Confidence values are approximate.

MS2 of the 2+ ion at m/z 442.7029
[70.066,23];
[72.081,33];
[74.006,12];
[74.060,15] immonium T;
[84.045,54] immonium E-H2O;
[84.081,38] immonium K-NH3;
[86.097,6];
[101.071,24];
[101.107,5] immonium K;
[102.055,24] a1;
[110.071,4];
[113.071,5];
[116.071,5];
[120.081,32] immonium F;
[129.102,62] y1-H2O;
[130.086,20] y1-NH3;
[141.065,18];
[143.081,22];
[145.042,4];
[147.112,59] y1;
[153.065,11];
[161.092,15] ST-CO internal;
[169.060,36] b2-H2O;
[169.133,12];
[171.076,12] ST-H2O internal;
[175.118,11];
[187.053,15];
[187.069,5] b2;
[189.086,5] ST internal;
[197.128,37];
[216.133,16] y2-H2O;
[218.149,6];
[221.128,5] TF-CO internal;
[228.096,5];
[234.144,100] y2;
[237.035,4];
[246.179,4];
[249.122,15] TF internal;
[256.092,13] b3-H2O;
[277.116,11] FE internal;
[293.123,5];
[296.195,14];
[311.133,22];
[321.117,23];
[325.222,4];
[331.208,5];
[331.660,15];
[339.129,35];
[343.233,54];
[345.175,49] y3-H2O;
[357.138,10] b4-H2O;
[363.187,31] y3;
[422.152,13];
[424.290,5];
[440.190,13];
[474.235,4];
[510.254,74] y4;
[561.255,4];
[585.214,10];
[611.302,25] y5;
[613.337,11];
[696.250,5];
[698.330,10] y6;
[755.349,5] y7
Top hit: EGSTFESK
Assignment confidence: 0.99
Not ruled out: none in contention
Elemental formula: C37H57N9O16
Theoretical neutral mass: 883.3923 Da
Error: -1.2 ppm
Backbone bonds with an ion: 7 of 7
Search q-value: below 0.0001
Measured neutral mass: 883.391 Da
Residues whose order the peaks leave open: none

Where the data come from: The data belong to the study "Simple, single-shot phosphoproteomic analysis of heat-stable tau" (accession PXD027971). Species in the dataset: Macaca mulatta and Rattus norvegicus. Conditions of this sample: material: dorsolateral prefrontal cortex; time: 25.3 years of age; age group: aged; extract: heat-stable fraction, total lysate (unenriched). Enzyme used for proteolysis: trypsin. MS used: Q Exactive.